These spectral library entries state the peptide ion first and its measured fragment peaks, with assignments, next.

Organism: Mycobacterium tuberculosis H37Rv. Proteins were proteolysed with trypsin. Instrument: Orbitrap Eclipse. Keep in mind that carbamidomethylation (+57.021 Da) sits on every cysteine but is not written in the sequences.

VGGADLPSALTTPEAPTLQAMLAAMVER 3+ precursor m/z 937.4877
119.049:33, 120.081:20, 175.119:26 y1, 181.097:26 internal TP-H2O, 181.656:46,
199.108:27 internal TP, 227.103:27 internal PE, 298.140:26 internal PEA, 403.231:24 y3, 440.250:25 internal PTLQ,
485.274:26 a6, 513.268:39 b6, 534.274:38 y4, 605.310:65 y5, 676.348:100 y6,
715.879:21 y13^2+, 716.379:29 y13^2+ M+1, 738.383:21, 768.392:26 b9, 789.431:81 y7,
808.424:24, 864.944:22, 881.470:24 b10, 912.093:21, 920.471:86 y8,
922.467:33, 991.508:100 y9, 1065.559:25 b12-H2O, 1066.562:32 b12-H2O M+1, 1083.568:28 b12,
1094.623:21, 1095.623:36, 1119.565:84 y10, 1120.569:85 y10 M+1, 1166.684:26,
1232.649:23 y11, 1233.659:26 y11 M+1, 1380.690:21 b15, 1430.762:47 y13, 1431.753:52
Reliability: 99%

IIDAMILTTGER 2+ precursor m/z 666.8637
120.081:78, 129.102:20, 136.076:39, 169.133:47, 175.119:61 y1,
181.659:31, 197.128:25, 199.181:64 a2, 318.113:20 internal DAM, 330.188:25,
341.019:36, 342.205:32 b3, 359.029:29, 431.200:21 internal IDAM, 445.254:57,
500.250:43, 558.338:63, 563.282:32 y5, 610.352:34, 629.375:58,
676.364:60 y6, 707.414:19, 776.445:21, 789.448:51 y7, 817.421:22,
833.462:30, 895.477:25, 904.480:28, 908.536:22, 920.490:45 y8,
964.480:21, 991.527:31 y9, 1022.564:25, 1023.563:45, 1024.533:23,
1033.523:32, 1051.526:31, 1106.552:100 y10, 1122.638:31, 1221.628:20
Reliability: 99%

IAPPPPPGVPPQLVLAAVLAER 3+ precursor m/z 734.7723
120.081:8, 175.119:12 y1, 181.659:8, 212.139:7, 270.108:6,
323.172:34 internal PPQ, 330.192:8, 370.210:7, 375.199:15 y3, 436.256:18 internal PPQL,
448.257:19 internal PPPGV, 482.767:22, 488.284:15 y4, 535.326:11 internal PPQLV, 539.310:48,
543.294:6 internal PPPPPG, 545.309:8 internal PPPPGV, 587.352:23 y5, 588.843:23, 614.366:11,
642.362:100, 645.383:10, 658.390:50 y6, 680.905:11, 688.918:82 y13^2+,
729.427:64 y7, 777.432:6, 826.484:16 b9, 842.510:60 y8, 848.467:8,
864.512:6, 941.580:27 y9, 961.578:6, 964.525:32, 970.550:13,
971.551:39, 1054.662:15 y10, 1077.609:14, 1182.718:6 y11, 1279.769:12 y12
Reliability: 99%

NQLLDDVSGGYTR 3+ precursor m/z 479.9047
120.081:49, 129.102:29, 133.065:34, 136.076:85 imm(Y), 143.118:17,
147.113:18, 173.129:24, 175.119:59 y1, 181.667:49, 197.129:23,
199.180:16, 201.124:20, 235.144:16, 243.109:32 b2, 327.164:20,
330.194:27, 331.146:23, 356.194:43 b3, 360.199:36, 435.267:100,
439.233:21 y3, 456.273:16, 461.303:34, 462.224:23, 462.309:58,
473.283:18, 489.265:27, 496.252:41 y4, 551.261:18, 553.277:82 y5,
554.272:19, 560.319:71, 568.294:16, 628.356:18, 640.312:98 y6,
673.403:23, 712.334:22, 717.368:30, 783.364:17, 861.510:23
Reliability: 99%